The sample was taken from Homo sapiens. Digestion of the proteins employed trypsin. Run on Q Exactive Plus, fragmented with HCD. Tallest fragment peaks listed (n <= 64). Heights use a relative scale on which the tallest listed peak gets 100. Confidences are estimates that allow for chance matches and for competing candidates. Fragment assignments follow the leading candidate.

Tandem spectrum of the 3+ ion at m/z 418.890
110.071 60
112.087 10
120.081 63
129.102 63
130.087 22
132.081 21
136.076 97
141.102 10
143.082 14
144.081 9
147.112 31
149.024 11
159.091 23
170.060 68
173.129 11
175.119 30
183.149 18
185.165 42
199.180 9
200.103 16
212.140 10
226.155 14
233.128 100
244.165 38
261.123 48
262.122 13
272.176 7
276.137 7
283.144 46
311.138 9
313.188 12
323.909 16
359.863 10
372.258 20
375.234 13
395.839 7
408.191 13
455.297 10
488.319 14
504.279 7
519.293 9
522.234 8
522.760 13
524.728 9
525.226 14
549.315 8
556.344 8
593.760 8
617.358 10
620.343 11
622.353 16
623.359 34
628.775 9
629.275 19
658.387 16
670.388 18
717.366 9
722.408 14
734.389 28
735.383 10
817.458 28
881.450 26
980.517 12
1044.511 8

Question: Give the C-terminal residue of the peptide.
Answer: Lysine, written K.

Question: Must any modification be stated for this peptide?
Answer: Yes. On the peptide: oxidation on M7.

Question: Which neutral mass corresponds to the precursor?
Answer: From (m/z − 1.00728) × 3 we get 1253.648 Da.

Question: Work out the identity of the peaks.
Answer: 147.11 -> y1 +K, 244.17 -> y2 +P, 372.26 -> y3 +K, 519.29 -> y4 +M(ox), 620.34 -> y5 +T, 734.39 -> y6 +N, 881.45 -> y7 +F, 1044.51 -> y8 +Y, 522.76 -> y8(2+), 129.10 -> y1-18, 130.09 -> y1-17, 226.16 -> y2-18, 455.30 -> y4-64, 556.34 -> y5-64, 670.39 -> y6-64, 717.37 -> y6-17, 817.46 -> y7-64, 980.52 -> y8-64, 183.15 -> a2, 408.19 -> int PYF, 522.23 -> int PYFN, 120.08 -> immonium F, 136.08 -> immonium Y

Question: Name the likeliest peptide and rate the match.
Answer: LPYFNTM(ox)KPK
Certainty: confident, 99%
Other candidates: -

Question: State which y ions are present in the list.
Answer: y1, y2, y3, y4, y5, y6, y7 and y8.

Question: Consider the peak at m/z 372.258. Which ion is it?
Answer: m/z 372.258, ion y3, the last 3 residues (KPK), charge 1+.